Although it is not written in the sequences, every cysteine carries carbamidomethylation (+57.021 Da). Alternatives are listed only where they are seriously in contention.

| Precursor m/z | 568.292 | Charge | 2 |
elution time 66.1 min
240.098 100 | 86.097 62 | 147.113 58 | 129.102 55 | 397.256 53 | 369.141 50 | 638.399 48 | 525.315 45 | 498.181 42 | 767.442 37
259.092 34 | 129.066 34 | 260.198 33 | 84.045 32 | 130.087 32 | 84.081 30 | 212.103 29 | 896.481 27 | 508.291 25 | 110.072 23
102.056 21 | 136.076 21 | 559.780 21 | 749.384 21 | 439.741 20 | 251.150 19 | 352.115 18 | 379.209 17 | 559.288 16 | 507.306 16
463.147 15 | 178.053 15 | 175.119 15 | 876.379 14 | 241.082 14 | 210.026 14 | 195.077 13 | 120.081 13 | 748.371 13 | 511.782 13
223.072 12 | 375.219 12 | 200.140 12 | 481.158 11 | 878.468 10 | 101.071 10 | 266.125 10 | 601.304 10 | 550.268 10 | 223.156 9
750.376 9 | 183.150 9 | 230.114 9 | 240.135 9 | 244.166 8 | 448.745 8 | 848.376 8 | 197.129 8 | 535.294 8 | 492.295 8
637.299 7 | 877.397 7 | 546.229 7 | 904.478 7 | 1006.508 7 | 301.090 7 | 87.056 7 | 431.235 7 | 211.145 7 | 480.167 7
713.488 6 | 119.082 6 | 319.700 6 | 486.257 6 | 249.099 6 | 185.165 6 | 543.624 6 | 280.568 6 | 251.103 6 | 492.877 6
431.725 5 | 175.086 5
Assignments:
mz,ion
84.045,a1+
84.081,imm(K-NH3)
86.097,imm(L/I)
101.071,imm(Q)
102.056,imm(E)
110.072,imm(H)
129.102,y1-H2O+
130.087,y1-NH3+
147.113,y1+
212.103,a2+
223.072,b2-NH3+
223.156,internal HI-CO
240.098,b2+
241.082,internal EE-H2O
251.150,internal HI
259.092,internal EE
260.198,y2+
266.125,internal QH
319.700,y5++
352.115,b3-NH3+
369.141,b3+
375.219,y6-H2O++
379.209,internal IQH
397.256,y3+
439.741,y7-H2O++
448.745,y7++
481.158,b4-NH3+
492.295,internal IQHI
498.181,b4+
507.306,y4-H2O+
508.291,y4-NH3+
525.315,y4+
559.288,prec-H2O++
559.780,prec-NH3++
638.399,y5+
767.442,y6+
876.379,b7+
878.468,y7-H2O+
896.481,y7+
Top candidate: (pyro)-QQEEIQHIK, probability 0.99
Theoretical neutral mass: 1134.5669 Da; Explained intensity: 72%; Bond coverage: 7 of 8; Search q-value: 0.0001; From protein: ABC transporter ATP-binding protein ARB1 (ARB1, P40024); Residues: 329-337; Species: Saccharomyces cerevisiae; Order not fixed by the main ion series: Q1-Q2

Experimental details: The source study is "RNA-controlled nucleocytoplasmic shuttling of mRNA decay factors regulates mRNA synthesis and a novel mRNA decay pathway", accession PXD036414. The sample originates from Saccharomyces cerevisiae. The sample: treatment: anti-FLAG pull-down (bait Xrn1-FLAG); extract: SDS-PAGE in-gel tryptic digest. The digestion used trypsin. Recorded with HCD fragmentation (instrument: Q Exactive).